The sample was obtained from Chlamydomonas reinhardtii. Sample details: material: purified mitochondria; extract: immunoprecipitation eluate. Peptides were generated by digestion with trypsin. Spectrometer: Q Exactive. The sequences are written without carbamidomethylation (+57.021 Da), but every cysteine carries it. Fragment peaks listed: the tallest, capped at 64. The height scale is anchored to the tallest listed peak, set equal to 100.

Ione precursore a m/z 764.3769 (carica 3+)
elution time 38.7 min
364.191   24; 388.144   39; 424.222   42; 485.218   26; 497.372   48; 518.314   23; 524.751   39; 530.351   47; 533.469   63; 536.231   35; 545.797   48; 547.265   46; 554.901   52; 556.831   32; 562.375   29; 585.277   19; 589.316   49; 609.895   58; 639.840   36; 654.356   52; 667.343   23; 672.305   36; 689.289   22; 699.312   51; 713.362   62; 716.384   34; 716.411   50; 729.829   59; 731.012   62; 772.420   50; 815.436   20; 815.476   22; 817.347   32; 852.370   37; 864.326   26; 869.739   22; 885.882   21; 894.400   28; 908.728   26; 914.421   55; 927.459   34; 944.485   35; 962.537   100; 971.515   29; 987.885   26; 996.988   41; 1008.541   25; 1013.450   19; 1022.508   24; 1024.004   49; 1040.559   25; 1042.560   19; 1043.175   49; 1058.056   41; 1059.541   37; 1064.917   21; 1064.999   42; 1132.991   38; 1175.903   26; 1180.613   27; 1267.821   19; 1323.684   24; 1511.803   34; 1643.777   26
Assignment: GAFGENSPGPVTSQFVSSIGPQK, 0.70
Precursor neutral mass: 2290.109 Da
Explained peaks: [(545.80, "y10^2+"), (589.32, "y11^2+"), (639.84, "y12^2+"), (716.38, "y7"), (815.48, "y8"), (817.35, "b9"), (962.54, "y9"), (1013.45, "b11")]